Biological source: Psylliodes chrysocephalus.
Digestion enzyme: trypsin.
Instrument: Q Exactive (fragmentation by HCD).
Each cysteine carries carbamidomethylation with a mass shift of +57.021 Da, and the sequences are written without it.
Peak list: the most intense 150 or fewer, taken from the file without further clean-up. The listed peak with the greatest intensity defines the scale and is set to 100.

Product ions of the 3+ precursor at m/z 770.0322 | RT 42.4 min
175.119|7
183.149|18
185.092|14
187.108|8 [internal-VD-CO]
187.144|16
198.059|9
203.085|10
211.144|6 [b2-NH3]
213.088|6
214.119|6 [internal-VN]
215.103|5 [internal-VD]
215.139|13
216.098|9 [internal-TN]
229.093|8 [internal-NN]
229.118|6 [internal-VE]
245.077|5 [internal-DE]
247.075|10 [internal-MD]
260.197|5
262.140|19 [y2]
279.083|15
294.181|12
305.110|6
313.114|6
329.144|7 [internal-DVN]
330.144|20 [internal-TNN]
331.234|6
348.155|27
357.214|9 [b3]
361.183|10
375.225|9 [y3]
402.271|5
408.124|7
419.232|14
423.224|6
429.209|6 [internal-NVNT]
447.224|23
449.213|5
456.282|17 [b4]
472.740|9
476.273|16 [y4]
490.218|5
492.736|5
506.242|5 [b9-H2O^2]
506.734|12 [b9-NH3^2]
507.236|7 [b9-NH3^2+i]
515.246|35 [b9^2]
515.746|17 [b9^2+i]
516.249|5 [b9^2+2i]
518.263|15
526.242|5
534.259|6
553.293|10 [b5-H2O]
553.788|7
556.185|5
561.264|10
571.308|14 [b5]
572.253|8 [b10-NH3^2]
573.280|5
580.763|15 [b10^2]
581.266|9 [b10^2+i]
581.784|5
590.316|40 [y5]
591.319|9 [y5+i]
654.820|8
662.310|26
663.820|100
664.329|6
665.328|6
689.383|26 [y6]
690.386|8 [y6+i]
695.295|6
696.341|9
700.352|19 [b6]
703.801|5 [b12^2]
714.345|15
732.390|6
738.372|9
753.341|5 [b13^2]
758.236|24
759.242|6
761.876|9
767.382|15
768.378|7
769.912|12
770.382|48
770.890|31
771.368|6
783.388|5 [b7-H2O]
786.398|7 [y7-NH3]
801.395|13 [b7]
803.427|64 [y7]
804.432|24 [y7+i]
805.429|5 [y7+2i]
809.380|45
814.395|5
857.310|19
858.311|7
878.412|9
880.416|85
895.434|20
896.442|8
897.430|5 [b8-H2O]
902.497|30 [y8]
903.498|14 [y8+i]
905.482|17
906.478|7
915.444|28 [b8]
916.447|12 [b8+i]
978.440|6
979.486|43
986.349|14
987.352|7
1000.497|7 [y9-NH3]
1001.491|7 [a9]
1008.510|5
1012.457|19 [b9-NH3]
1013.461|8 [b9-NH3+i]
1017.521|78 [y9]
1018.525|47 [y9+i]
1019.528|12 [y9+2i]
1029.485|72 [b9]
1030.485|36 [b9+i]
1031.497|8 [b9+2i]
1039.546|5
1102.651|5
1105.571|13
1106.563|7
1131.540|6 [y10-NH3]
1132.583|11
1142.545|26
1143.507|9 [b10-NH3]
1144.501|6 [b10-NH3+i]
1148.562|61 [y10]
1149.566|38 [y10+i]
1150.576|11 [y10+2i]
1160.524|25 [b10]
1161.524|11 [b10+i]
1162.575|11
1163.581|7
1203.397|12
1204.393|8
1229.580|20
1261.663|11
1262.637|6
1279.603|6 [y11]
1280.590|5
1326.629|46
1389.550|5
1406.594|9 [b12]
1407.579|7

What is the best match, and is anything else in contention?
KVEVDETNNMMDVNVNTLDK
Confidence in the match: near certain
Probably mixed in: ITPSYVAFTAEGER (2+), giving y1 (175.119), b2 (215.139), y3 (361.183), y5 (561.264), y6 (662.310), b7 (732.390), y7 (809.380), y8 (880.416), y9 (979.486), y10 (1142.545), y11 (1229.580), y12 (1326.629)